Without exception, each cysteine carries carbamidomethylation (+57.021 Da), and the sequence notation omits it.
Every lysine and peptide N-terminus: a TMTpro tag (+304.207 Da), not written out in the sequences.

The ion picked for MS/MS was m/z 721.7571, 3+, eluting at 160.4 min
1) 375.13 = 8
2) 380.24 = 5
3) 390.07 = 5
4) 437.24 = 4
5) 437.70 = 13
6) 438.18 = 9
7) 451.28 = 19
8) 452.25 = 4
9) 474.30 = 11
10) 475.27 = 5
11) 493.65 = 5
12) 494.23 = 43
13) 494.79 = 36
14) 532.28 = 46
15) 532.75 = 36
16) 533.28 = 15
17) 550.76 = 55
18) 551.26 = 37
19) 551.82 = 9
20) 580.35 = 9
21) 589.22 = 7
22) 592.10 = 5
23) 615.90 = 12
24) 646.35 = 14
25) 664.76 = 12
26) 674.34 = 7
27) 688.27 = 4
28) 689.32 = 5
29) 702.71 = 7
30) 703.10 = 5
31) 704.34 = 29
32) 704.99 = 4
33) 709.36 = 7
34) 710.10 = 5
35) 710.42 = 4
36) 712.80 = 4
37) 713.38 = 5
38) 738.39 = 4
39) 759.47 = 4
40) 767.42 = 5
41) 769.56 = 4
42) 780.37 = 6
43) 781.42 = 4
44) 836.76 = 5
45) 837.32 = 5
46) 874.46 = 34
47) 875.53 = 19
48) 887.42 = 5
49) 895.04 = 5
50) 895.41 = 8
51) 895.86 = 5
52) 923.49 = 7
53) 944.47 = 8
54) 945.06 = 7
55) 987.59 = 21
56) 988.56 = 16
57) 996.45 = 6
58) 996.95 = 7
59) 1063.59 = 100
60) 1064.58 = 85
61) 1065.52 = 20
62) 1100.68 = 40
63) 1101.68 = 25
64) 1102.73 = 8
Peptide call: EVILDLIPYESIVVTR (prob. 99%)
Error: -1.3 ppm | Matched intensity: 48% | Backbone bonds with an ion: 9 of 15 | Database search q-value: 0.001 | Observed mass: 2162.249 Da
Identified fragments: y3 375.13 | b5^2+ 437.70 | y4 474.30 | y4 isotope 475.27 | y9^2+ 532.28 | b3 646.35 | y6 674.34 | y12^2+ 703.10 | b5 874.46 | b5 isotope 875.53 | b13^2+ 895.41 | b14^2+ 944.47 | b6 987.59 | b6 isotope 988.56 | y9 1063.59 | y9 isotope 1064.58 | b7 1100.68 | b7 isotope 1101.68

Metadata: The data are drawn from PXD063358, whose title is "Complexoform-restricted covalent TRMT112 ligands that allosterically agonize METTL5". Source species: Homo sapiens. Protease used: trypsin. The data were collected using CID fragmentation. Low-resolution MS/MS; allow 0.5 m/z on fragment masses.